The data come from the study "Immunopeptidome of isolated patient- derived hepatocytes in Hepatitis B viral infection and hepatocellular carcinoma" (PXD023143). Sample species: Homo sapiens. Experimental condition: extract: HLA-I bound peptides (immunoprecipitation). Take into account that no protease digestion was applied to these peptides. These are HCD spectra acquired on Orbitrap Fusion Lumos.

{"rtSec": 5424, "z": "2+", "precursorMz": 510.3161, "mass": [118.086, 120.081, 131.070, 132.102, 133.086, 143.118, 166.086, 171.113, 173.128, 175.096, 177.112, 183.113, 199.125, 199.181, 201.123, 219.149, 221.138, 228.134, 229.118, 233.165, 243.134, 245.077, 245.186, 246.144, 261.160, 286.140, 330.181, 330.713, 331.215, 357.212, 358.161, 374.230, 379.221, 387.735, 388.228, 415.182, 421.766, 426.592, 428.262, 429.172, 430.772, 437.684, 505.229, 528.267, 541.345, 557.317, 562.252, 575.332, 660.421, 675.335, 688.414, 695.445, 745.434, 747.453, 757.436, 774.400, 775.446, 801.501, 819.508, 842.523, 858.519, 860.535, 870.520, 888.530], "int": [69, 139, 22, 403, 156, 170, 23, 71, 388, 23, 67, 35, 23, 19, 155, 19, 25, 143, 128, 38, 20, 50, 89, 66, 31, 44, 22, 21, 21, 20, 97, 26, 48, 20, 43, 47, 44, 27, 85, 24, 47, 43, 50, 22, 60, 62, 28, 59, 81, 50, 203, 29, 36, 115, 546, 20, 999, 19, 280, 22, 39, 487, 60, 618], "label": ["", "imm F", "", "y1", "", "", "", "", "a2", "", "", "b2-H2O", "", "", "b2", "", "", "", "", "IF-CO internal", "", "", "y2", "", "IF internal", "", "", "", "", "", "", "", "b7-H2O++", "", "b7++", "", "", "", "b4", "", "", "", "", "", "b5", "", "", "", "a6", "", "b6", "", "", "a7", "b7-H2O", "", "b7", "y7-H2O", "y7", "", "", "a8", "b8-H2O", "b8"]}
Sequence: SLARIFSIL
Confidence: firm
Formula: C48H82N12O12
Calculated monoisotopic mass: 1018.6175 Da
Precursor error: +0.1 ppm
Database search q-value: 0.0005
Protein match: Phospholipid-transporting ATPase ABCA1 (ABCA1, O95477)
Protein positions: 2186-2194
Species: Homo sapiens
Measured neutral mass: 1018.618 Da
Residues whose order the peaks leave open: S1-L2, A3-R4